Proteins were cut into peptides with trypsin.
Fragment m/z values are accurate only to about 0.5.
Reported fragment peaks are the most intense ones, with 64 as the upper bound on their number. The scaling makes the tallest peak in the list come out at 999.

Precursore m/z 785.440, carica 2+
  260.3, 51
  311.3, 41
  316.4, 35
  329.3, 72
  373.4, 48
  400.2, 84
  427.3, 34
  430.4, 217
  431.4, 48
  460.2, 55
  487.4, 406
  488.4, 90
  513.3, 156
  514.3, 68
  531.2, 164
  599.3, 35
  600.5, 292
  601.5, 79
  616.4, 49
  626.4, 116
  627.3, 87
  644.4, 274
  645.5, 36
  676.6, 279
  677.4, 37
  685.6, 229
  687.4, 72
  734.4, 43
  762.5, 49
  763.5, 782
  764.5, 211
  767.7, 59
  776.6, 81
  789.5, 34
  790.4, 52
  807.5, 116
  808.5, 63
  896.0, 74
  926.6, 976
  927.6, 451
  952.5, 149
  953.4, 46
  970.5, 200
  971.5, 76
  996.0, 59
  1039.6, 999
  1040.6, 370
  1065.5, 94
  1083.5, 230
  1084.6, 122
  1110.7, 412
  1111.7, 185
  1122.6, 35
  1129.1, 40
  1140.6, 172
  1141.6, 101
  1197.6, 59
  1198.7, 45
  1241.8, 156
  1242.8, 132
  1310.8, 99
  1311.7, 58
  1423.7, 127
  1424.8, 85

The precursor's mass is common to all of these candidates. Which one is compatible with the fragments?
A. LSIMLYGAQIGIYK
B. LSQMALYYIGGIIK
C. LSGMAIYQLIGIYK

Pick B, LSQMALYYIGGIIK.

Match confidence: 99%
Peak labels:
- y9, 1039.6
- y8, 926.6
- y7, 763.5
- y8 iso1, 927.6
- y10, 1110.7
- y5, 487.4
- y9 iso1, 1040.6
- y6, 600.5
- b6, 644.4
- b9, 1083.5
- y12(2+), 685.6
- y4, 430.4
- y7 iso1, 764.5
- b8, 970.5
- y10 iso1, 1111.7
- b10, 1140.6
- b5, 531.2
- b5-H2O, 513.3
- y11, 1241.8
- b8-H2O, 952.5
- y11 iso1, 1242.8
- b13, 1423.7
- b9 iso1, 1084.6
- b6-H2O, 626.4
- b7, 807.5
- b10 iso1, 1141.6
- b12, 1310.8
- b9-H2O, 1065.5
- y5 iso1, 488.4
- b13 iso1, 1424.8
- precursor-H2O(2+), 776.6
- y6 iso1, 601.5
- b8 iso1, 971.5
- b3, 329.3
- b7 iso1, 808.5
- b11, 1197.6
- b12 iso1, 1311.7
- b4, 460.2
- b7-NH3, 790.4
- y2, 260.3
- a6, 616.4
- y3, 373.4
- y4 iso1, 431.4
- b8-H2O iso1, 953.4
- b11 iso1, 1198.7
- b3-H2O, 311.3
- b6 iso1, 645.5
- b10-H2O, 1122.6
- b7-H2O, 789.5